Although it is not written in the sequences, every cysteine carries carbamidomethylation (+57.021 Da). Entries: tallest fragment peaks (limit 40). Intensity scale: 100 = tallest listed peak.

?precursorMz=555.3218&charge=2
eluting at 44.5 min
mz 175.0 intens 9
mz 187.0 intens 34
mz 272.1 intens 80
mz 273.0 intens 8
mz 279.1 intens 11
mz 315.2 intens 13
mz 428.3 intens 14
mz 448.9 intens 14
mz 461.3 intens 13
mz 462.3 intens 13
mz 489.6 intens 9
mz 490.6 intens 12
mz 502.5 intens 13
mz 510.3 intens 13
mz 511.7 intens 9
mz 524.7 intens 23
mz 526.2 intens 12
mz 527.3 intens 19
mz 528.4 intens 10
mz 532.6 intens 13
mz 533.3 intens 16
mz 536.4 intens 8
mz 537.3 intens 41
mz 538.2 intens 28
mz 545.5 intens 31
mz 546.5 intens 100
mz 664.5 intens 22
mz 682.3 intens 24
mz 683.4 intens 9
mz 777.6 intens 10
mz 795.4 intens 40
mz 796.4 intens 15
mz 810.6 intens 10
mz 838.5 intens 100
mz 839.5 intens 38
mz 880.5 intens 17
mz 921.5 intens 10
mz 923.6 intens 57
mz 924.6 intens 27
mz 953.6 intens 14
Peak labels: y2+ at 187.0 | y3+ or b4-H2O+ at 315.2 | y4+ at 428.3 | y9++ at 461.3 | y5-NH3+ at 510.3 | y5+ at 527.3 | p-H2O++ at 546.5 | y6+ at 664.5 | b7+ at 682.3 | b7+ isotope at 683.4 | y7+ at 777.6 | b8+ at 795.4 | b8+ isotope at 796.4 | y9+ at 921.5 | b9+ at 923.6 | b9+ isotope at 924.6
Possible sequences:
#1 TSGSIHVLKPA (prob. 99%)
Modified residues: none
Chemical formula: C49H84N14O15
Intensity explained: 44%
Bonds covered: 7 of 10
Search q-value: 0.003
Residues the ladder does not order: T1-S2, G3-S4, P10-A11

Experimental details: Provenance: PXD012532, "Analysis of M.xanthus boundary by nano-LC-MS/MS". Sample source (organism): Myxococcus xanthus DK 1622. Sample conditions: strain: DK1622; material: colony cells from interaction zone; medium: CTT agar (1.5%); pairing: wild type with wild type (non-boundary); genotype: wild type. The protease here was trypsin. Fragment spectra were generated by CID and measured on LTQ Orbitrap Velos. MS2 resolution: low (0.5 m/z tolerance).